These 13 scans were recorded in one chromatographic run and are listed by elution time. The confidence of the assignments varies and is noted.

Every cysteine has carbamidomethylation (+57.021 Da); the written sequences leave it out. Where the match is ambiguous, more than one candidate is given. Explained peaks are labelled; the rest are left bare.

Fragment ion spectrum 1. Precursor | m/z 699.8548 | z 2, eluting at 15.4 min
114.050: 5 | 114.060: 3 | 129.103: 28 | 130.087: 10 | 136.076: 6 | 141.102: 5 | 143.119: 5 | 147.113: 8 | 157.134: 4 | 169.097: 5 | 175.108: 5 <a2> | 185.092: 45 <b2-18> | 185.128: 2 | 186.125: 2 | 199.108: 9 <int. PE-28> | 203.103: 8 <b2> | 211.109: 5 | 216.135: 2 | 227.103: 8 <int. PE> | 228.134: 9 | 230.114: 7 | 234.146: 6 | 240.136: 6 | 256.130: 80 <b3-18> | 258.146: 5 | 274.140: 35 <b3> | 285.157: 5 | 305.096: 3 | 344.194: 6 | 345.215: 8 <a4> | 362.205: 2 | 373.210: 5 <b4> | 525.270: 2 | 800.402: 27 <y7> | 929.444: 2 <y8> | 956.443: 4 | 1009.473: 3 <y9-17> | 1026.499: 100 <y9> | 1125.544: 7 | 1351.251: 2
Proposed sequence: TTAVPEPQQQSGR
Chance of being right: 0.90
Other candidates: none

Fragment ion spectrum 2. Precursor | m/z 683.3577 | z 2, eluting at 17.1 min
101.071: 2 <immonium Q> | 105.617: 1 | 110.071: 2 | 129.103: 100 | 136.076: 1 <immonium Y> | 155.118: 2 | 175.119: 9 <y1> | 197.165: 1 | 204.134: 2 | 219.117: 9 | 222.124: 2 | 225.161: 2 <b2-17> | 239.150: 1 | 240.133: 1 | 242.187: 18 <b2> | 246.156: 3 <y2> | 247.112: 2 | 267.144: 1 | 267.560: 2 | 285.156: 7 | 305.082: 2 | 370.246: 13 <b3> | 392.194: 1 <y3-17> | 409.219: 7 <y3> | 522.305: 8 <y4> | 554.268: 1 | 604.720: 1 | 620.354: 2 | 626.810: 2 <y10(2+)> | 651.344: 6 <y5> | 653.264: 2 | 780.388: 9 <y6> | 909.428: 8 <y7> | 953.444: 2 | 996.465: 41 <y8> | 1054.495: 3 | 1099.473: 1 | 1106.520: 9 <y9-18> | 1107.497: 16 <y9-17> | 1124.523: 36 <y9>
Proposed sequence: LKQSEEELYAR
Chance of being right: 0.99
Other candidates: none

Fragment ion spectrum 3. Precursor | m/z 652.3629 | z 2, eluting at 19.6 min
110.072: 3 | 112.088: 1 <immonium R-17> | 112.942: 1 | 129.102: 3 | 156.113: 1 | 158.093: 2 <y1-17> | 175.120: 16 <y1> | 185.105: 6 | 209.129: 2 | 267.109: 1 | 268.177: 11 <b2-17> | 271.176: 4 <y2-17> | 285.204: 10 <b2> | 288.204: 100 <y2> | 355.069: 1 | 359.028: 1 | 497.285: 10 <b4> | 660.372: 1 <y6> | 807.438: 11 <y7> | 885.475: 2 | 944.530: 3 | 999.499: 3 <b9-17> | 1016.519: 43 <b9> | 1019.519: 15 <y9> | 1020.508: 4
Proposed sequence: KRPDFIGSDIR
Chance of being right: 0.99
Other candidates: none

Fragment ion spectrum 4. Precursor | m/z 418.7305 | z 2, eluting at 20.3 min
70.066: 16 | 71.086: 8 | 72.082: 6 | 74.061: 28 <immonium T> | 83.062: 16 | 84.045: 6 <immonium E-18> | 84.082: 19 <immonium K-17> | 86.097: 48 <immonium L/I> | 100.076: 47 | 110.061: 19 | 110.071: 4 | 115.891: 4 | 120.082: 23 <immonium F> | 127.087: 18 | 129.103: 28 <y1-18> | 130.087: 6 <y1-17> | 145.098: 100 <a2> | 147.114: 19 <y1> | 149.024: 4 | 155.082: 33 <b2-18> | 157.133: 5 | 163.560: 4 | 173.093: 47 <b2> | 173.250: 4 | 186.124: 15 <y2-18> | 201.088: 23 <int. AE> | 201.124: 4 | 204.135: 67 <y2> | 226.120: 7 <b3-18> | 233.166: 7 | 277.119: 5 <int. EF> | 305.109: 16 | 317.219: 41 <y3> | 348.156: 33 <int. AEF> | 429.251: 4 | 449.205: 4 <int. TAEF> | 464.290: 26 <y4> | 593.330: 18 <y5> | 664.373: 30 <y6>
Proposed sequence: ATAEFLGK
Chance of being right: 0.99
Other candidates: none

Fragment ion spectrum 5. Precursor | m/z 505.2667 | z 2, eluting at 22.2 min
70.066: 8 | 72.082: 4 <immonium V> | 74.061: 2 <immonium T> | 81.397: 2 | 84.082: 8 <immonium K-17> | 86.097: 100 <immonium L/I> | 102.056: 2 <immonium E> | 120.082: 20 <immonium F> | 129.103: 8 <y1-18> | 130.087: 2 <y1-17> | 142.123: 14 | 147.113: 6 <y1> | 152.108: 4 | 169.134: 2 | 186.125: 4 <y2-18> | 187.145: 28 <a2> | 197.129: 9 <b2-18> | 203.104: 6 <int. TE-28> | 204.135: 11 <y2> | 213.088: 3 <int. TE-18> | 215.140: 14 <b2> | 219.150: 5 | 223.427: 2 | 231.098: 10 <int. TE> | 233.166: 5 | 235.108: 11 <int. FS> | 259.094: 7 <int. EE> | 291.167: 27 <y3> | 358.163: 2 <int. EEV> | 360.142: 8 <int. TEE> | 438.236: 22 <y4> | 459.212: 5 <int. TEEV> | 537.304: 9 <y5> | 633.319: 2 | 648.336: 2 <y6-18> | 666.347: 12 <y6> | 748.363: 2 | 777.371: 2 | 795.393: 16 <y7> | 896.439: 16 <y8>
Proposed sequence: ITEEVFSGK
Chance of being right: 0.99
Other candidates: none

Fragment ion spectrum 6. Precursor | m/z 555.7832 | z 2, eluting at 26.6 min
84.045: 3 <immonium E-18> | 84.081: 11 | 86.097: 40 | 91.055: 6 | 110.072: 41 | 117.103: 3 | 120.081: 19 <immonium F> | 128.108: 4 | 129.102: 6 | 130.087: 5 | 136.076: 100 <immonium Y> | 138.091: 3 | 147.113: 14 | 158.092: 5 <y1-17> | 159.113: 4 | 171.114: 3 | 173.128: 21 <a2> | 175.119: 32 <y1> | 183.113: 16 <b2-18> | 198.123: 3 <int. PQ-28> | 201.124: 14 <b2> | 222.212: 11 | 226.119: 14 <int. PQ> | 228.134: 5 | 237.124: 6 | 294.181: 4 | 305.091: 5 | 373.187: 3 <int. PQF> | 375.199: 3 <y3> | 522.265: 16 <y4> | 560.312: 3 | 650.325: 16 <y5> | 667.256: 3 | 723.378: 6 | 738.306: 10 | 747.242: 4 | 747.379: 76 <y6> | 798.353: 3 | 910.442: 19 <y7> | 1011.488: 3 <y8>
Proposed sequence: VTYPQFAER
Chance of being right: 0.99
Other candidates: none

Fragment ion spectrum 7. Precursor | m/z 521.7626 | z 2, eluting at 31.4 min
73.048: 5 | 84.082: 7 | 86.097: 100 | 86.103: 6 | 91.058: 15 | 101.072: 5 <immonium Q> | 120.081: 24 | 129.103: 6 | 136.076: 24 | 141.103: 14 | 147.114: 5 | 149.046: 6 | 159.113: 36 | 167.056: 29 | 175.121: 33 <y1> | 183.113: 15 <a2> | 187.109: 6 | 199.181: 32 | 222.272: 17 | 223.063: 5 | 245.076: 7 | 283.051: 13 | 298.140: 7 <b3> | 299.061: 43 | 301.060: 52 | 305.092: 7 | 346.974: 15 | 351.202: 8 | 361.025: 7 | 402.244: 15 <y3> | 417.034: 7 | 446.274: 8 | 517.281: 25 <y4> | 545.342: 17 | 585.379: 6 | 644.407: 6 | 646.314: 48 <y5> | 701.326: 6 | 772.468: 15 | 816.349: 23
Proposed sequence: (pyro)-QVSVEDVQR
Chance of being right: 0.99
Other candidates: none

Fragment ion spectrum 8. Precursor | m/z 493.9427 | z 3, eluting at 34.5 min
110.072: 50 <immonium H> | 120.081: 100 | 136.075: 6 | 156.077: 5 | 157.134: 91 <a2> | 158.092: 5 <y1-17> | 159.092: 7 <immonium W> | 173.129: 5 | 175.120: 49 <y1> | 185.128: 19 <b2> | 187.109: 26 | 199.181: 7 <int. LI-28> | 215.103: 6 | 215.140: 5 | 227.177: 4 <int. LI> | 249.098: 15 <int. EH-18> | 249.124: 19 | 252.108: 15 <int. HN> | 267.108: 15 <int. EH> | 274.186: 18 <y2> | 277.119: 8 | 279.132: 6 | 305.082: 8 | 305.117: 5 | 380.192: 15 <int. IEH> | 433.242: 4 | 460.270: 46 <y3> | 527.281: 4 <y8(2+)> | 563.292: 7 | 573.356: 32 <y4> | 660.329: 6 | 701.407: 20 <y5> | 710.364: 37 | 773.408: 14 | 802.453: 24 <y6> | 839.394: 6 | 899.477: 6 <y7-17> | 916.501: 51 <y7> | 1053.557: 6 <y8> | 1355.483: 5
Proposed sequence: ALIEHNTQIWVR
Chance of being right: 0.99
Other candidates: none

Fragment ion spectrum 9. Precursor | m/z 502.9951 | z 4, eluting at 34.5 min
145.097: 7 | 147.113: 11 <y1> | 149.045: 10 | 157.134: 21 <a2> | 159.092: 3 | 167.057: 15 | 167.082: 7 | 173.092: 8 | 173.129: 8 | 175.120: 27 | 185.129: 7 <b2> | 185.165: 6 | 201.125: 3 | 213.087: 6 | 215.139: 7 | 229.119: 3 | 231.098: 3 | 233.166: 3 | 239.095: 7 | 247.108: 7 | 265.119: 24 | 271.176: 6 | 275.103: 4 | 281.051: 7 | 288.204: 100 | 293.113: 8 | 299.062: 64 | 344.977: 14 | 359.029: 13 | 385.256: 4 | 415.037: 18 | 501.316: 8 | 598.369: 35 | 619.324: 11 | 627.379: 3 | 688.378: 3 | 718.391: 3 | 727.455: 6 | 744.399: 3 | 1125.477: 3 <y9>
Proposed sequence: ALEEAIKEYGEDHEFTK
Chance of being right: 0.60
Other candidates: none

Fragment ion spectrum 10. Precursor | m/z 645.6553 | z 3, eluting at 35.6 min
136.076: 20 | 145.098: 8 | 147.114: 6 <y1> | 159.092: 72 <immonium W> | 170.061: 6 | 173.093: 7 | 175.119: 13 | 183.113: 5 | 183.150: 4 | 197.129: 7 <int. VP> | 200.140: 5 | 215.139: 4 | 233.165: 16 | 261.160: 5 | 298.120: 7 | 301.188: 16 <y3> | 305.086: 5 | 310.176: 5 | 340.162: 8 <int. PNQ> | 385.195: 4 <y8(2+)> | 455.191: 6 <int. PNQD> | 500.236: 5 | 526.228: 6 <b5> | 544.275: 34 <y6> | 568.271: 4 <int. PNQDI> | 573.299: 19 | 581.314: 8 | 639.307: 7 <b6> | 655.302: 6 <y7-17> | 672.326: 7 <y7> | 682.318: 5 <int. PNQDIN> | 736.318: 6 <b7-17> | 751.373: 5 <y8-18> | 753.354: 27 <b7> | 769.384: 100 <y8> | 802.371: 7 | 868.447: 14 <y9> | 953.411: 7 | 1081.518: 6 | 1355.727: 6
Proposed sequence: APNQDINWQVPQGGEGPK
Chance of being right: 0.99
Other candidates: none

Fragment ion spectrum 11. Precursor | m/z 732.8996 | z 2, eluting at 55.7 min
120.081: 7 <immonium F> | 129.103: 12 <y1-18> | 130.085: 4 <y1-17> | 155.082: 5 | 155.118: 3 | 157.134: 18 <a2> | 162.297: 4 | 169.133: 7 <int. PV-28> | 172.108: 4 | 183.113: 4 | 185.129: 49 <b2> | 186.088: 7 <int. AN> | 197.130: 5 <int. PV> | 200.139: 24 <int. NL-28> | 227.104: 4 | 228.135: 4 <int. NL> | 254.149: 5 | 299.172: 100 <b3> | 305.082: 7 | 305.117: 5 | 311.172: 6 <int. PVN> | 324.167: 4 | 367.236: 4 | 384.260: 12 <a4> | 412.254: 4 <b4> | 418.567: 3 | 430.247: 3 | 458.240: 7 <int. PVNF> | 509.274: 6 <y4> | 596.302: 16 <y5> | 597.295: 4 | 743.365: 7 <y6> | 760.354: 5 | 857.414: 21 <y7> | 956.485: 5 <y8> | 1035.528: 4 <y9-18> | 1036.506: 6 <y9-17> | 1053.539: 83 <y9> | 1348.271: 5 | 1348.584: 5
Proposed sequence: LANLPVNFSNTFK
Chance of being right: 0.99
Other candidates: none

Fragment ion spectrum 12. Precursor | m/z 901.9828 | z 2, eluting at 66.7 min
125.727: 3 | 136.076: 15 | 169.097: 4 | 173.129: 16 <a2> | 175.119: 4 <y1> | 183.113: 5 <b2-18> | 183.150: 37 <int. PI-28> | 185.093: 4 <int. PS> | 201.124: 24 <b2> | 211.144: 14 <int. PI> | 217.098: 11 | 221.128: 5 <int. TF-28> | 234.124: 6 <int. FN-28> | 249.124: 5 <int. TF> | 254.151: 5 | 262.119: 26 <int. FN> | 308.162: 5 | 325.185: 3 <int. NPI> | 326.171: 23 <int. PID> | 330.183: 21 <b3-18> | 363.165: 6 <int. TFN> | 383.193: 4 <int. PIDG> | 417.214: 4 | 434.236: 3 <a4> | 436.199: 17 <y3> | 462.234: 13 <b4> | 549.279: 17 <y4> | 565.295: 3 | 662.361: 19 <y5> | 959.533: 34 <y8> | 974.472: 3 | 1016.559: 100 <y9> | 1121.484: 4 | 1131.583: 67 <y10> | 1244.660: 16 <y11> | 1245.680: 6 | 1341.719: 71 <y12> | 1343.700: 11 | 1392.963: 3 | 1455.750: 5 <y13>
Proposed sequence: VTFNPIDGPSIIICTR
Chance of being right: 0.99
Other candidates: none

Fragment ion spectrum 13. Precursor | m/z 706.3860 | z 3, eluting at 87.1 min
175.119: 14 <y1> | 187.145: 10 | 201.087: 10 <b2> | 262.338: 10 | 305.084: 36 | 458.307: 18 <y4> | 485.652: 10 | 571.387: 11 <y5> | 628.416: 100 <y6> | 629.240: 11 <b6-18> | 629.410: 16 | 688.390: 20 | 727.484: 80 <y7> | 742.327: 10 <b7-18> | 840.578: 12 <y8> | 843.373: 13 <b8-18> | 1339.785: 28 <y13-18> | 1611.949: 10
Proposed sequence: EADTETITIESSLVGLIIGR
Chance of being right: 0.90
Other candidates: none

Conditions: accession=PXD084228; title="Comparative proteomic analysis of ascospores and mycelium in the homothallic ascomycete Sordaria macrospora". Sample from Sordaria macrospora. Experimental condition: genotype: wild type; medium: SWG medium. The sample was digested using trypsin. Fragmentation was carried out by HCD, with Q Exactive HF as the instrument.